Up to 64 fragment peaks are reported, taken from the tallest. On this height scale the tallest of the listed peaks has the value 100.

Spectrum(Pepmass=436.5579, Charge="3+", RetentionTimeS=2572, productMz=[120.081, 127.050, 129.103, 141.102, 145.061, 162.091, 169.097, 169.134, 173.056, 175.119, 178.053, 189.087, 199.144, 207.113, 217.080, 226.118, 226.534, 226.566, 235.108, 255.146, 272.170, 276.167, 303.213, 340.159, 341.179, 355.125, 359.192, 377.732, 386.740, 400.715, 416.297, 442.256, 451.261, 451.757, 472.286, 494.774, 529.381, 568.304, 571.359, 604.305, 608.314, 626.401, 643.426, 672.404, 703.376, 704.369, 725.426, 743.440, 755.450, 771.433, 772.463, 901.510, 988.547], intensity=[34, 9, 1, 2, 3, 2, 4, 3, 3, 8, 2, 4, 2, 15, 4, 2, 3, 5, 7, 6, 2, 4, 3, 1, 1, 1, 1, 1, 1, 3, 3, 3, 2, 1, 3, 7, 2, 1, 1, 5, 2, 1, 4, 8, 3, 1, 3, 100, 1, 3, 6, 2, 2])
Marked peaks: 120.081 -> Imm-F; 175.119 -> y(1); 494.774 -> y(8) 2+; 772.463 -> y(6); 643.426 -> y(5); 173.056 -> b(2); 442.256 -> y(7)-H2O 2+; 145.061 -> a(2); 416.297 -> y(3); 303.213 -> y(2); 901.510 -> y(7); 529.381 -> y(4); 451.261 -> y(7) 2+; 988.547 -> y(8); 386.740 -> y(6) 2+; 755.450 -> y(6)-NH3; 626.401 -> y(5)-NH3; 568.304 -> y(9) 2+; 377.732 -> y(6)-H2O 2+
Putative IDs: {"GDFSEENLIKR": "near certain"}
Matched intensity: 29%; Bonds covered: 9 of 10; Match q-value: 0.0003; From protein: Methionine--tRNA ligase (metG, A0ABX5QQR1); Residues: 336-346; Measured neutral mass: 1306.652 Da; Cleavage: one end was not made by the enzyme; Residues the ladder does not order: G1-D2

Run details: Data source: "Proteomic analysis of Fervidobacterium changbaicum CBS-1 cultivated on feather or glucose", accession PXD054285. Species of origin: Fervidobacterium changbaicum. Sample details: strain: CBS-1; genome: CP026721. For digestion, trypsin was used. The instrument in this experiment was Orbitrap Exploris 480.